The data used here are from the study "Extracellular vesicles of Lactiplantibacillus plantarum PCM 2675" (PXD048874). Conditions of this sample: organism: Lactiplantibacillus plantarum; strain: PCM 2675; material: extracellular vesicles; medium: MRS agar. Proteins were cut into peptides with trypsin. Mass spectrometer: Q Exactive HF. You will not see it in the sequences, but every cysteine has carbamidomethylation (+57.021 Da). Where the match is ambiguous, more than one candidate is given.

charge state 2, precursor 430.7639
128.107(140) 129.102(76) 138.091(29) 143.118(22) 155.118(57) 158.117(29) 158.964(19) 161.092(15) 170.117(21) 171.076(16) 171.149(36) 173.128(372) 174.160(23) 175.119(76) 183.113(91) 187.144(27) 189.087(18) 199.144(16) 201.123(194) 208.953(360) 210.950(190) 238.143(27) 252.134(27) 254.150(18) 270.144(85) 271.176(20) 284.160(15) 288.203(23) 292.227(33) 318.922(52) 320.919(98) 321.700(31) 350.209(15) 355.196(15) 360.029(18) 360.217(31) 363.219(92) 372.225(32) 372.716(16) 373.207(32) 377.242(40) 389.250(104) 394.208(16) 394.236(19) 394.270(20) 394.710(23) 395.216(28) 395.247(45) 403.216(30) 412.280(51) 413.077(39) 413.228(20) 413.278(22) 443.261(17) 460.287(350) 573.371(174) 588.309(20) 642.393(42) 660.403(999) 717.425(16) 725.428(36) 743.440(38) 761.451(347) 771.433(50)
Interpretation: VTSLATLR
Assignment confidence: 0.99
Modifications: none
Chemical formula: C37H69N11O12
Calculated mass: 859.5127 Da
Matched intensity: 61%
Cleavages seen: 7 of 7
From protein: Peptidase Do (degP, A0A0G9GNN1)
Position in protein: 372-379
Neutral mass: 859.513 Da
Order not fixed by the main ion series: none
Ions assigned:
128.107(140) [?] 129.102(76) [?] 138.091(29) [?] 143.118(22) [?] 155.118(57) [?] 158.117(29) [?] 158.964(19) [?] 161.092(15) [internal-TS-28] 170.117(21) [?] 171.076(16) [internal-TS-18] 171.149(36) [?] 173.128(372) [a2] 174.160(23) [?] 175.119(76) [y1] 183.113(91) [b2-18] 187.144(27) [?] 189.087(18) [internal-TS] 199.144(16) [?] 201.123(194) [b2] 208.953(360) [?] 210.950(190) [?] 238.143(27) [?] 252.134(27) [?] 254.150(18) [?] 270.144(85) [b3-18] 271.176(20) [y2-17] 284.160(15) [?] 288.203(23) [y2] 292.227(33) [?] 318.922(52) [?] 320.919(98) [?] 321.700(31) [y6-18^2] 350.209(15) [?] 355.196(15) [?] 360.029(18) [?] 360.217(31) [?] 363.219(92) [?] 372.225(32) [y3-17] 372.716(16) [y7-17^2] 373.207(32) [internal-TSLA] 377.242(40) [?] 389.250(104) [y3] 394.208(16) [?] 394.236(19) [?] 394.270(20) [?] 394.710(23) [?] 395.216(28) [?] 395.247(45) [?] 403.216(30) [?] 412.280(51) [?] 413.077(39) [?] 413.228(20) [?] 413.278(22) [?] 443.261(17) [y4-17] 460.287(350) [y4] 573.371(174) [y5] 588.309(20) [?] 642.393(42) [y6-18] 660.403(999) [y6] 717.425(16) [?] 725.428(36) [?] 743.440(38) [y7-18] 761.451(347) [y7] 771.433(50) [?]